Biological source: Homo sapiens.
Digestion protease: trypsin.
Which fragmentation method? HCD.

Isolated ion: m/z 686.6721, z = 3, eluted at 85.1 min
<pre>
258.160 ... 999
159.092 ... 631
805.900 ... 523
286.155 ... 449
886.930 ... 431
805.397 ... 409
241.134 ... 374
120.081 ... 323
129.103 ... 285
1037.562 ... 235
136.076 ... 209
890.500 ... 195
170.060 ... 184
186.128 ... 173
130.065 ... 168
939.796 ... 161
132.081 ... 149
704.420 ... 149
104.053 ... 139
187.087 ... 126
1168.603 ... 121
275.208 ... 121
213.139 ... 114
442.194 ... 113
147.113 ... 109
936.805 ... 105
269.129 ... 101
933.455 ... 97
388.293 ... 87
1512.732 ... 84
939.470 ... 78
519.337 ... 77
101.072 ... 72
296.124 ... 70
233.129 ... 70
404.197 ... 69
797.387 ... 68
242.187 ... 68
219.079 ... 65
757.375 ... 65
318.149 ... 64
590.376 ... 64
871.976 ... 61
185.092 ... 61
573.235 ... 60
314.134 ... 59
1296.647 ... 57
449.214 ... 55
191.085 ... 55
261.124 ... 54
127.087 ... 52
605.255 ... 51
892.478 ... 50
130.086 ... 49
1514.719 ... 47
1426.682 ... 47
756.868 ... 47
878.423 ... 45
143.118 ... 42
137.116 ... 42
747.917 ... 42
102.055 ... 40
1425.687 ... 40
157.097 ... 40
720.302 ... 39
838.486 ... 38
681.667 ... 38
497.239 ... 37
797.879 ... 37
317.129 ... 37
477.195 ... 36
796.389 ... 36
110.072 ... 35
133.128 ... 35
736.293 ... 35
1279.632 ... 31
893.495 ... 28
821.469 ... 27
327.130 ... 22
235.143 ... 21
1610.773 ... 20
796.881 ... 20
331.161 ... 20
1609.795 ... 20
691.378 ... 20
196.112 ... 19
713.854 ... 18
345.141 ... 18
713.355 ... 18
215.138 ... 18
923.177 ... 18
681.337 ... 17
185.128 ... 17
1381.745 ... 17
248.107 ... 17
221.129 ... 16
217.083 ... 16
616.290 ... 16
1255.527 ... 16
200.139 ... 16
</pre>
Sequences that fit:
1. WVYPSEQMFWNAMLKK [confident, 99%]
Theoretical neutral mass: 2056.9903 Da
Bonds covered: 14 of 15
Source protein: Holocytochrome c-type synthase (HCCS, P53701)
Protein positions: 118-133
Species: Homo sapiens
Residues the ladder does not order: W1-V2
Peak assignments:
a2 258.16
W immonium 159.09
y13²⁺+i 805.90
b2 286.16
y14²⁺ 886.93
y13²⁺ 805.40
F immonium 120.08
y1-H2O 129.10
y8 1037.56
Y immonium 136.08
y7 890.50
y6 704.42
M immonium 104.05
y9 1168.60
y2 275.21
internal PSEQ 442.19
y1 147.11
y3 388.29
y12 1512.73
y4 519.34
Q immonium 101.07
internal PSE-H2O 296.12
internal YP-CO 233.13
internal LK 242.19
y12²⁺+i 757.38
y5 590.38
internal PS 185.09
internal PSEQM 573.24
internal PSE 314.13
y10 1296.65
b3 449.21
internal YP 261.12
y1-NH3 130.09
y11+i 1426.68
y12²⁺ 756.87
y14-NH3²⁺ 878.42
E immonium 102.06
y11 1425.69
internal PS-CO 157.10
internal PSEQMF 720.30
internal NAM 317.13
internal YPSE 477.20
y13-H2O²⁺ 796.39
y10-NH3 1279.63
internal SEQ-H2O 327.13
y13-NH3²⁺ 796.88
y13 1609.80
y11²⁺+i 713.85
internal SEQ 345.14
y11²⁺ 713.36
internal SE 217.08